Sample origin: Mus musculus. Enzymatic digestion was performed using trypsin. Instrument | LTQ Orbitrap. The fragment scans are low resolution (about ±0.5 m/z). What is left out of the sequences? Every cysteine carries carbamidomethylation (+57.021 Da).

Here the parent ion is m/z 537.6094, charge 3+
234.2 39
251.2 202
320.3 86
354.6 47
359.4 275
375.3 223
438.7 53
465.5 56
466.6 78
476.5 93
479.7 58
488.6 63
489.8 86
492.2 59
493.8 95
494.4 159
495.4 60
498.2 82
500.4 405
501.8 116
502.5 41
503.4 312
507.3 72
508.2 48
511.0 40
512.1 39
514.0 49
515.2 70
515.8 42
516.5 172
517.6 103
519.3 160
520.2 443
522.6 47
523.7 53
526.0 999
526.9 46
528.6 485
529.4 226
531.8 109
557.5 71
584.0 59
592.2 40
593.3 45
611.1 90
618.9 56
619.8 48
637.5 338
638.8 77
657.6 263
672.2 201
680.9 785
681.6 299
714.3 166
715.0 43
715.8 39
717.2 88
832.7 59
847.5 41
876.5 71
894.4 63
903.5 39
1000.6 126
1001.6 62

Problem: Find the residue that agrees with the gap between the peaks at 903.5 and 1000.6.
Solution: They sit 97.1 apart, and that matches proline (P) (residue mass 97.1).

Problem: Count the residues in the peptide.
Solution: Residues: 14.

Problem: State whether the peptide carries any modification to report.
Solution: Reportable modification: yes; a heavy SILAC label on R14.

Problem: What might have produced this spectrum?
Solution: LHSCLPADTLQGHR(+6) (near certain)

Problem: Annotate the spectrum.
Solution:
680.9: y12++
500.4: y13+++ or y9++
637.5: y11++
503.4: y4
359.4: y6++
375.3: y3
251.2: b2
1000.6: y9
531.8: precursor-H2O+++
320.3: b3-H2O
498.2: b4 or b9++
876.5: b8-H2O
557.5: y10++
894.4: b8
1001.6: y9 isotope
618.9: b11++
593.3: b5-H2O
903.5: y8

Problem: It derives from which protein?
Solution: Huntingtin-interacting protein 1-related protein (Hip1r, Q9JKY5), residues 237 to 250 (shared; other genes: 1).

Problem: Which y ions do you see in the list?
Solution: y3, y4, y6, y8, y9, y10, y11 and y12.